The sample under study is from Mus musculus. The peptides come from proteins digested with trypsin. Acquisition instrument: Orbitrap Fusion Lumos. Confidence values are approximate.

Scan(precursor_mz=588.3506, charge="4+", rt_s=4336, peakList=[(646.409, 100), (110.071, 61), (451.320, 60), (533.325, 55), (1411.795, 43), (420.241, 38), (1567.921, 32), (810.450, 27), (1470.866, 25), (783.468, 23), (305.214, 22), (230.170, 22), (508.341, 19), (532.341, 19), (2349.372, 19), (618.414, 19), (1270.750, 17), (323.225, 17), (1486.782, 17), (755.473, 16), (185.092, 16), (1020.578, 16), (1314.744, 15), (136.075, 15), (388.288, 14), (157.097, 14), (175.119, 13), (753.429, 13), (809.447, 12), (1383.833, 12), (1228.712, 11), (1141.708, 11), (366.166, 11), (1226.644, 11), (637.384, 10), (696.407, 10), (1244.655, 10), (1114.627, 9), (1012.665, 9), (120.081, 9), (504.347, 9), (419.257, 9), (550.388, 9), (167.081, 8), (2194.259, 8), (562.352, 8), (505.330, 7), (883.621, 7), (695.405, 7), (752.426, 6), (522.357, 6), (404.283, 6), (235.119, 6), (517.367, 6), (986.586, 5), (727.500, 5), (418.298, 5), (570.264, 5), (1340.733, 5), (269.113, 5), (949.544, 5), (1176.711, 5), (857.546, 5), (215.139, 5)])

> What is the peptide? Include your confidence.
(+304.21)-DLLHPSLEEEK(+304.21)K(+304.21)
How sure: confident

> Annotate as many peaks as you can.
110.071 imm(H) | 157.097 internal-PS-CO | 167.081 internal-PS-H2O | 185.092 internal-PS | 235.119 internal-HP | 305.214 intact tag | 420.241 b_1+ | 451.320 y_1+ | 505.330 a_2+ | 533.325 b_2+ | 562.352 y_4-H2O++ | 618.414 a_3+ | 646.409 b_3+ | 755.473 a_4+ | 783.468 b_4+ | 883.621 y_2+ | 949.544 b_6-H2O+ | 1012.665 y_3+ | 1141.708 y_4+ | 1270.750 y_5+ | 1383.833 y_6+ | 1470.866 y_7+ | 1567.921 y_8+

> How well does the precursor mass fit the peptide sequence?
Calc. m/z 588.3504, error +0.3 ppm.

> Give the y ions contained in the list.
y1, y2, y3, y4, y5, y6, y7 and y8.

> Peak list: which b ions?
b1, b2, b3 and b4.

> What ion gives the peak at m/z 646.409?
The ion b_3+ accounts for m/z 646.409: the first 3 residues (DLL), charge 1+.